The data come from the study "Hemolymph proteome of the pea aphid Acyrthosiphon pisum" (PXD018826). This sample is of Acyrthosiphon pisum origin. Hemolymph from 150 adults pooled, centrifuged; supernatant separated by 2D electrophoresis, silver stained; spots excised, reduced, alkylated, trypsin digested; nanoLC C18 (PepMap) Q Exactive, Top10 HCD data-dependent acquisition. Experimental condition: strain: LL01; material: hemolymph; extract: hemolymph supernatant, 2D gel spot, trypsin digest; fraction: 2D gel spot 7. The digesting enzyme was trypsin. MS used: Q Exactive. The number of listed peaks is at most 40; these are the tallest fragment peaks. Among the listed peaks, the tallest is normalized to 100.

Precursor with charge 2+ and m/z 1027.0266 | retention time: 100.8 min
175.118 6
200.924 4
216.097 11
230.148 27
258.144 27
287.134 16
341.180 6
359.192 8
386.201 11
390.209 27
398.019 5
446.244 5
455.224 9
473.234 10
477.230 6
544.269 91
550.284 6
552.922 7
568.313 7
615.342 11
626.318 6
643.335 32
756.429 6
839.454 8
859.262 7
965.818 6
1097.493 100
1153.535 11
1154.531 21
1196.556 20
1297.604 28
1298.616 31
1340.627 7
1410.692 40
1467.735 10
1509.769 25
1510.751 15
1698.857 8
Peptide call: (cam)-TVTNAVITVPAYFNDSQR 0.70 / another sequence or form 0.30
Measured neutral mass: 2052.039 Da
Matched peaks:
175.12: y1
216.10: internal TN
230.15: a2
258.14: b2
287.13: internal TNA
341.18: b3-H2O
359.19: b3
386.20: internal VTNA
390.21: y3
455.22: b4-H2O
473.23: b4
544.27: b5
615.34: a6
626.32: b6-NH3
643.34: b6
756.43: b7
839.45: b8-H2O
1097.49: y9
1196.56: y10
1297.60: y11
1298.62: y11 M+1
1410.69: y12
1509.77: y13